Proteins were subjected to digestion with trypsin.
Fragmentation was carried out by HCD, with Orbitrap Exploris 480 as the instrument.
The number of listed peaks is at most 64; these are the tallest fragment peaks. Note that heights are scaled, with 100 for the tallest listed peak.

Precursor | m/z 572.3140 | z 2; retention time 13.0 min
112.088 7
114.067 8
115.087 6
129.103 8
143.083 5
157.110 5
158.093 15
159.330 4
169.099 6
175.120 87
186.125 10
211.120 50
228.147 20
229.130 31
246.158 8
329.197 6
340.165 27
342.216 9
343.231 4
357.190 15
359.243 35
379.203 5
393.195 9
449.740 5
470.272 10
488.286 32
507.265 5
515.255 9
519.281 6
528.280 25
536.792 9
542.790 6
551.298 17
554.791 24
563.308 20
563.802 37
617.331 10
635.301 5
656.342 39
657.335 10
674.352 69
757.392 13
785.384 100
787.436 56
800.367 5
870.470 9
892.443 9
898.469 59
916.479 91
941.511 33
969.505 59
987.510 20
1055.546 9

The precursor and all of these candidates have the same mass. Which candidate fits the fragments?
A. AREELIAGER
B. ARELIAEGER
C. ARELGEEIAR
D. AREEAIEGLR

Choice C (ARELGEEIAR). Per candidate, the matched b and y ions number 7 for A, 9 for B, 18 for C and 7 for D.

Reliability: very high, 99%
Peaks accounted for:
175.12 y1
246.16 y2
359.24 y3
488.29 y4
617.33 y5
674.35 y6
787.44 y7
916.48 y8
536.79 y9++
228.15 b2
357.19 b3
470.27 b4
656.34 b6
785.38 b7
393.20 b7++
898.47 b8
449.74 b8++
969.51 b9
157.11 y1-H2O
158.09 y1-NH3
229.13 y2-NH3
342.22 y3-NH3
1055.55 y9-NH3
528.28 y9-NH3++
211.12 b2-NH3
340.17 b3-NH3
329.20 a3
757.39 a7
870.47 a8
941.51 a9
563.31 precursor-H2O++
563.80 precursor-NH3++
112.09 immonium R-NH3